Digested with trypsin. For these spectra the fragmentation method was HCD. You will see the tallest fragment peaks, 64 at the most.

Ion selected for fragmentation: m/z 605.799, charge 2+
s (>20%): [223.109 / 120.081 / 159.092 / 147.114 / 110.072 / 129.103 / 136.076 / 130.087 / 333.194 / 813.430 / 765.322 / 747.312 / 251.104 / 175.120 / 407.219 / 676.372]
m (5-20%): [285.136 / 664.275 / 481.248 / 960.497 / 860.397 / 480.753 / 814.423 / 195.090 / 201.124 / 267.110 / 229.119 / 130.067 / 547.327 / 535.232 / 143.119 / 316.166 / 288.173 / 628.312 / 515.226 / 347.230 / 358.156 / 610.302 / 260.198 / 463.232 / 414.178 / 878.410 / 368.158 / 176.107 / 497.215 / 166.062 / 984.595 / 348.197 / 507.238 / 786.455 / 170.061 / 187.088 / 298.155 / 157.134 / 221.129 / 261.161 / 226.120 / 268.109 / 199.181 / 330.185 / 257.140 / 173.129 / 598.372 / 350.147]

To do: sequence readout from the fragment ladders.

At charge 2+, a precursor m/z of 605.799 gives a neutral mass of 1209.583 Da.

Reading the y ions from the C-terminus, with water plus a proton (19.018) as the start:
y1 147.114: +128.096 = K
y2 333.194: +186.080 = W
y4 547.327: +214.133 = possibly L/I + T
y5 676.372: +129.045 = E
y6 813.430: +137.058 = H
y7 960.497: +147.067 = F
Going from the last y ion to the whole peptide (MH+): 250.09 = possibly C + F, or S + Y

Beginning at a proton (1.007), read the b ions from the N-terminus:
b2 251.104: +250.097 = possibly C + F, or S + Y
b4 535.232: +284.128 = possibly F + H
b5 664.275: +129.043 = E
b6 765.322: +101.047 = T
b7 878.410: +113.088 = L/I
Delta mass, final b ion to full peptide (MH+ minus water): 314.17 = possibly K + W

Sequence with mass gaps: <250.097>FHETLWK. L stands for leucine or isoleucine, which have the same mass.

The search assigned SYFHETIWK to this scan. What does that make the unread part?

The gap of 250.097 is SY, calculated 250.095.
The whole peptide comes to 1209.582 Da, against 1209.583 measured.

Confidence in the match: 0.99
Peak identities:
* 110.072 = immonium H
* 120.081 = immonium F
* 129.103 = y1-H2O+
* 130.087 = y1-NH3+
* 136.076 = immonium Y
* 147.114 = y1+
* 159.092 = immonium W
* 223.109 = a2+
* 251.104 = b2+
* 257.140 = int(FH-CO)
* 267.110 = int(HE)
* 285.136 = int(FH)
* 316.166 = y2-NH3+
* 333.194 = y2+
* 350.147 = int(HET-H2O)
* 368.158 = int(HET)
* 407.219 = y6++
* 414.178 = int(FHE)
* 480.753 = y7++
* 507.238 = a4+
* 515.226 = int(FHET)
* 535.232 = b4+
* 547.327 = y4+
* 664.275 = b5+
* 676.372 = y5+
* 747.312 = b6-H2O+
* 765.322 = b6+
* 813.430 = y6+
* 860.397 = b7-H2O+
* 878.410 = b7+
* 960.497 = y7+